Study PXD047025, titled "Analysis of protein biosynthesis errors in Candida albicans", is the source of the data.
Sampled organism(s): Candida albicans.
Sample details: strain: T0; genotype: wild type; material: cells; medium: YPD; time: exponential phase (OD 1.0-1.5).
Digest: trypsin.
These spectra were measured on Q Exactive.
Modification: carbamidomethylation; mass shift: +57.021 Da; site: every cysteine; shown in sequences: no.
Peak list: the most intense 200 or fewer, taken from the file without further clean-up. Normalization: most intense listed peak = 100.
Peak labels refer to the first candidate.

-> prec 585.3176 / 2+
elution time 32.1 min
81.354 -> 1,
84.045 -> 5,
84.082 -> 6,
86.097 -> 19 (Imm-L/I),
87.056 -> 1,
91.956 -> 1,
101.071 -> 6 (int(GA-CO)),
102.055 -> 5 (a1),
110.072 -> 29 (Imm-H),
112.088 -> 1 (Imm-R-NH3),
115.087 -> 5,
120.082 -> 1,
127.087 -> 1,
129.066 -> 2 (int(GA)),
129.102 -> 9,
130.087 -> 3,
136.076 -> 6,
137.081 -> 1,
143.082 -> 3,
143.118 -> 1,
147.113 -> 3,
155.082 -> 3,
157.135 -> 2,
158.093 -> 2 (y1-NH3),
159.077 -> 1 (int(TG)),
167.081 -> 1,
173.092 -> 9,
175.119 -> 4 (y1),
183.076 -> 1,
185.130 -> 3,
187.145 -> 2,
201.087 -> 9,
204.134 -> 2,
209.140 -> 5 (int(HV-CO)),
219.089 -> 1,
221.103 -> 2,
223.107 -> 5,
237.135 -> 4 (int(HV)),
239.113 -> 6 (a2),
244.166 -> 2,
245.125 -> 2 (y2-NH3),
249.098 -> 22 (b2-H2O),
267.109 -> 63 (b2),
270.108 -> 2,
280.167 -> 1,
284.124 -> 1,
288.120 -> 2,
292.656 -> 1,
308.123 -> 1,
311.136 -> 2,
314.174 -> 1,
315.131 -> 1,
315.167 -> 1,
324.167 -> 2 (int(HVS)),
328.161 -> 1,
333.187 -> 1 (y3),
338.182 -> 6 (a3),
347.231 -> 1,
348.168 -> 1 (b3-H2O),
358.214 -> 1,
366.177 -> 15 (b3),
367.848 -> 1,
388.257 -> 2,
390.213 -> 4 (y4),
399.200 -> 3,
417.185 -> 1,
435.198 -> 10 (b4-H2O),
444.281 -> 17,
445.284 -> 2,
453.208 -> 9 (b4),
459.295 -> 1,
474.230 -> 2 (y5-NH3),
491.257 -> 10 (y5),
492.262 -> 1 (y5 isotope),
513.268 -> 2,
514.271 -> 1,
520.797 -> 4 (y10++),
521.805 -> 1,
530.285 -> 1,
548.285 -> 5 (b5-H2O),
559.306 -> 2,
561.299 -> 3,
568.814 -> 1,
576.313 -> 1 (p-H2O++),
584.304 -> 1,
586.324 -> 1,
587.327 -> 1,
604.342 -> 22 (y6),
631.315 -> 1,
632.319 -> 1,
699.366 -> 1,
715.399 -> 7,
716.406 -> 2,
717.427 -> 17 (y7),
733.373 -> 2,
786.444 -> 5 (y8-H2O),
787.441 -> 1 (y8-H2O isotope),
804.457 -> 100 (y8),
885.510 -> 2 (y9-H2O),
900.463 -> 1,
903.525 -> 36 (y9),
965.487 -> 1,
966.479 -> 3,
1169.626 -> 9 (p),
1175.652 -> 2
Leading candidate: (+42.01)-SHVSIITGASR
Certainty: 99%
Molecular formula: C49H84N16O17 | Monoisotopic mass: 1168.6200 Da | Precursor error: +0.5 ppm | Intensity explained: 73% | Bonds covered: 9 of 10 | Taxon: Candida albicans | Measured neutral mass: 1168.621 Da
Apparently also in the isolation window: IAEAQAQQAQQEALQK, charge 3, m/z 585.64; its peaks: y1 147.113, b2 185.130, b3 314.174, y3 388.257, y4 459.295, b5 513.268, b6 584.304